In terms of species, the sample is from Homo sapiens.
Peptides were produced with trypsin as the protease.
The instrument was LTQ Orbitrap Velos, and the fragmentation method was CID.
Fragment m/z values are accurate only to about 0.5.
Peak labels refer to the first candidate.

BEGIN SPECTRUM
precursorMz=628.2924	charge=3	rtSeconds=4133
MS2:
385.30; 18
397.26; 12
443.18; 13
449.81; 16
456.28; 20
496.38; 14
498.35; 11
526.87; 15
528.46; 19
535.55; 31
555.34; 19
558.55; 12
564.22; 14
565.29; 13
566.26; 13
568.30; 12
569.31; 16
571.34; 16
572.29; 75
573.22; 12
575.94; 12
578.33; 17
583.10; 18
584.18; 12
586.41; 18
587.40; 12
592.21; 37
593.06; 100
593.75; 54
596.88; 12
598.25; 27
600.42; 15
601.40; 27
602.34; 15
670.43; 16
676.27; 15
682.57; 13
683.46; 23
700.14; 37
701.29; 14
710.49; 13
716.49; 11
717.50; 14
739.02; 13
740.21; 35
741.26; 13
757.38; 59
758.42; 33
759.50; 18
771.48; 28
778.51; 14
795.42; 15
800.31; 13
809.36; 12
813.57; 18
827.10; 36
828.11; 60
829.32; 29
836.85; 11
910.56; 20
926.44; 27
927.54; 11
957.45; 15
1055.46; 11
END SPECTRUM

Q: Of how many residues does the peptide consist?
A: It has 14 residues.

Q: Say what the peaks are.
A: 443.18 (y3); 700.14 (y5); 828.11 (y6); 740.21 (b6); 926.44 (b7); 1055.46 (b8); 528.46 (b8^2+); 592.21 (b9^2+); 572.29 (y8^2+ or y4); 701.29 (y5 13C); 741.26 (b6 13C); 927.54 (b7 13C)

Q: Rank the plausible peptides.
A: IK[+8.0142]DM[+15.9949]DLWEQQEEER[+10.0083] - high, 99%

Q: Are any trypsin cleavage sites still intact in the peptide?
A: None present.